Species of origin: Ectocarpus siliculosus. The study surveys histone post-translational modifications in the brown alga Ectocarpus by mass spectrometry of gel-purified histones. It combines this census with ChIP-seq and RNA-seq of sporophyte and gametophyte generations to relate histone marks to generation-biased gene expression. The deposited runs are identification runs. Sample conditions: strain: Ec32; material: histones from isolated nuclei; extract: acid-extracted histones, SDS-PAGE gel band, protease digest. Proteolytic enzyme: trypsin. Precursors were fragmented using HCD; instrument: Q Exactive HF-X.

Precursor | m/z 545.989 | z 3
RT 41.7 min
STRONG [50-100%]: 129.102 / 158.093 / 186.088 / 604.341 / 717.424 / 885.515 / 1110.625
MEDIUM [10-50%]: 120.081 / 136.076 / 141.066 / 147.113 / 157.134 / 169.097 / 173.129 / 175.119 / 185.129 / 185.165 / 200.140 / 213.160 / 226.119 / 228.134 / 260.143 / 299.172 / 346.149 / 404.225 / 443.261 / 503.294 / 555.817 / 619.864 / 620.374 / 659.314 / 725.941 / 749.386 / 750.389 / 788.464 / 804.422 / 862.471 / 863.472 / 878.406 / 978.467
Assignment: NALVKPQPAITVQTR
Conf.: 0.99
Modified residues: none
Matched intensity: 68%
Cleavages seen: 11 of 14
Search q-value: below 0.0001
Source protein: Matrin-type domain-containing protein (Esi_0081_0065, D8LTA0)
Protein positions: 171-185
Organism: Ectocarpus siliculosus
Precursor neutral mass: 1634.945 Da
Stretches of unproven order: N1-A2, P6-Q7, Q13-T14
Interpreted peaks: y1 175.119; y3 404.225; y4 503.294; y5 604.341; y6 717.424; y7 788.464; y8 885.515; y8^2 443.261; y10 1110.625; y10^2 555.817; y11^2 619.864; y13^2 725.941; b2 186.088; b3 299.172; a2 158.093; internal AL-28 157.134; internal PA 169.097; internal AL 185.129; internal LV-28 185.165; internal VQ-28 200.140; internal LV 213.160; internal PQ 226.119; internal VQ 228.134